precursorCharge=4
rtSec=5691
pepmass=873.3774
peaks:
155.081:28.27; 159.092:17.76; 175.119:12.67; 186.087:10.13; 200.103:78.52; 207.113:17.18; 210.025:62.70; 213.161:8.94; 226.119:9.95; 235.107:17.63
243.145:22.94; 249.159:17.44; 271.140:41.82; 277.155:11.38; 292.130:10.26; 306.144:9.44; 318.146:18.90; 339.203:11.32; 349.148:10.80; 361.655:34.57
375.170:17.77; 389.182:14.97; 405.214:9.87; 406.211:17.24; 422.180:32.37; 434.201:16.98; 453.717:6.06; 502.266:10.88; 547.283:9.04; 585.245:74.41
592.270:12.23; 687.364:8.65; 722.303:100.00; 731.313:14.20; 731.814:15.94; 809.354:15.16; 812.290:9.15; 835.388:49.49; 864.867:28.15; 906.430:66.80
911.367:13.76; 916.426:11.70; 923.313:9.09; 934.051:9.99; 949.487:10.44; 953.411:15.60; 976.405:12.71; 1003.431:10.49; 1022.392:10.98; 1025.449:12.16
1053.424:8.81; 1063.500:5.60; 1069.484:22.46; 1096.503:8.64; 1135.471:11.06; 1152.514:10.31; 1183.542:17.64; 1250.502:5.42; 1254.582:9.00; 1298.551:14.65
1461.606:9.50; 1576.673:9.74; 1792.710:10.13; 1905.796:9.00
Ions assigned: 175.119 = y1+, 422.180 = y3+, 585.245 = y4+, 722.303 = y5+, 361.655 = y5++, 835.388 = y6+, 906.430 = y7+, 453.717 = y7++, 1069.484 = y8+, 1183.542 = y9+, 592.270 = y9++, 1298.551 = y10+, 1461.606 = y11+, 731.313 = y11++, 1576.673 = y12+, 1792.710 = y14+, 1905.796 = y15+, 953.411 = y15++, 200.103 = b3+, 271.140 = b4+, 434.201 = b5+, 547.283 = b6+, 916.426 = b10-NH3+, 243.145 = a4+, 406.211 = a5+, 207.113 = AY-CO internal, 213.161 = VI internal, 235.107 = AY internal, 249.159 = YL-CO internal, 277.155 = YL internal, 306.144 = AAY internal, 349.148 = NYA internal, 405.214 = YLQ internal, 159.092 = W immonium, 731.814 = y11++ iso1
ID: GAAAYLQSGNDDHWVIDTDYDNYAIHYSC[+57.0215]R, near certain, 99%
Chemical formula: C152H212N42O52S | Theoretical neutral mass: 3489.4956 Da | Error: -4.3 ppm | Explained intensity: 68% | Backbone bonds with an ion: 17 of 29 | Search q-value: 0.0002 | Protein's organism: Salmo salar | Neutral mass: 3489.480 Da | Cleavage: one end was not made by the enzyme

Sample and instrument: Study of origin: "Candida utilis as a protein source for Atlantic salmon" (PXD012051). Sample species: Salmo salar. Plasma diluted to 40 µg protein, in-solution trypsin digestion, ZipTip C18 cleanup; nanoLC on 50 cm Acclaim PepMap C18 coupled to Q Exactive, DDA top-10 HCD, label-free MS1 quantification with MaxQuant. The sample: material: blood plasma. Digestion was done with trypsin. Note that the instrument was Q Exactive.